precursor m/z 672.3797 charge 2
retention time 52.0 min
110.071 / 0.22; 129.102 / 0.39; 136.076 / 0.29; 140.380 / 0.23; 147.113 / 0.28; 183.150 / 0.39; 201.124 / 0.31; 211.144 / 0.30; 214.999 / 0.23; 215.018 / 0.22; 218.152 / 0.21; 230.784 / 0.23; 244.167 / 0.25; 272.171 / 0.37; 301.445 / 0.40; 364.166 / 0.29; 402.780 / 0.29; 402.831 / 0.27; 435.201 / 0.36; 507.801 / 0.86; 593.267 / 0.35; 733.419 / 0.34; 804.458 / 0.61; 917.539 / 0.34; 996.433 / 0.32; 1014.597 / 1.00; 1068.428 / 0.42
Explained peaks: 147.113 (y1 +K) | 733.419 (y6) | 804.458 (y7 +A) | 917.539 (y8 +L) | 1014.597 (y9 +P) | 507.801 (y9^2) | 201.124 (b2 +IS) | 129.102 (y1-H2O)
Peptide call: ISEPLATETVRK, near certain, 99%
Mods: none; Theoretical neutral mass: 1342.7456 Da; Precursor mass error: -0.6 ppm; Share of listed intensity explained: 42%; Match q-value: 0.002; Observed mass: 1342.745 Da; Order not shown by the fragments: I1-S2, T7-R11

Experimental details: The sample was prepared from Sus scrofa domesticus. Protease: trypsin. The measurements used Q Exactive HF as the mass spectrometer and HCD for fragmentation.